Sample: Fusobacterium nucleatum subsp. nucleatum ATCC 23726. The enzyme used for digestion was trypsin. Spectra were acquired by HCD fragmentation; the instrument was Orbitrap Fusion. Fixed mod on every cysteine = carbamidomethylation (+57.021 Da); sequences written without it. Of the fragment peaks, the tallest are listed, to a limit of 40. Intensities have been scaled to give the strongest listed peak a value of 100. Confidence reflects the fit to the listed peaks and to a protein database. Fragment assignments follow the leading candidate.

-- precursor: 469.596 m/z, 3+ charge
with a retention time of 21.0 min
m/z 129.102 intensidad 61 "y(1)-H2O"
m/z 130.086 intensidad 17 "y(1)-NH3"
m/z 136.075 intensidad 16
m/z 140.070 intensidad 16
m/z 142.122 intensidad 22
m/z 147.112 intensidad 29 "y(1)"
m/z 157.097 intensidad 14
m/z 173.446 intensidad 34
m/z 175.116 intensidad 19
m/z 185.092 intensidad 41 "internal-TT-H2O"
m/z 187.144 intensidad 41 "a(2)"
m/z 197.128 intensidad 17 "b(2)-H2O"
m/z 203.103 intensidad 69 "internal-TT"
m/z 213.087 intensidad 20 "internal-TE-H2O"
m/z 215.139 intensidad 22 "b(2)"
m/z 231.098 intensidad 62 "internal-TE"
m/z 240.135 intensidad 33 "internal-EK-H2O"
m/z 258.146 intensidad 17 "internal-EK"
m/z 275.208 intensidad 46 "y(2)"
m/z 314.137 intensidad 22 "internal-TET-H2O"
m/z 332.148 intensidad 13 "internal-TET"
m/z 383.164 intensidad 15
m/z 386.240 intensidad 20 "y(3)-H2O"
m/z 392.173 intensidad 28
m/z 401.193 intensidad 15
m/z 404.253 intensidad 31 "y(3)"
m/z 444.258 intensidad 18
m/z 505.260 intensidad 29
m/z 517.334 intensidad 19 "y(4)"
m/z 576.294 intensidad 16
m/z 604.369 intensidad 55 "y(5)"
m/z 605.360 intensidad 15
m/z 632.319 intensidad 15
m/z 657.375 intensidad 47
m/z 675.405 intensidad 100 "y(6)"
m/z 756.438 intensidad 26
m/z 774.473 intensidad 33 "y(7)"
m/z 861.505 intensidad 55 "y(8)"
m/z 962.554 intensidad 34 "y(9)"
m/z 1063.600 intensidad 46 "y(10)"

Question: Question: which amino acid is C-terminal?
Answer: Lysine (K)

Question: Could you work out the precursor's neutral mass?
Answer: Neutral mass: 1405.766 Da; formula: (m/z − 1.00728) × 3.

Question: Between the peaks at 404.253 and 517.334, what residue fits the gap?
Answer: Gap: 113.081 | Match: leucine or isoleucine (L/I) | Residue mass: 113.084

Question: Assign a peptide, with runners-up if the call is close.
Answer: ITETTSVASIEKK (prob. 99%)

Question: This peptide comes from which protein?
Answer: Uncharacterized protein (HMPREF0397_0092, D5RA57), residues 118 to 130.

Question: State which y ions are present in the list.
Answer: y1, y2, y3, y4, y5, y6, y7, y8, y9 and y10.

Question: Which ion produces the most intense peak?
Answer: For m/z 675.405, the assignment is y(6): the last 6 residues (ASIEKK), charge 1+.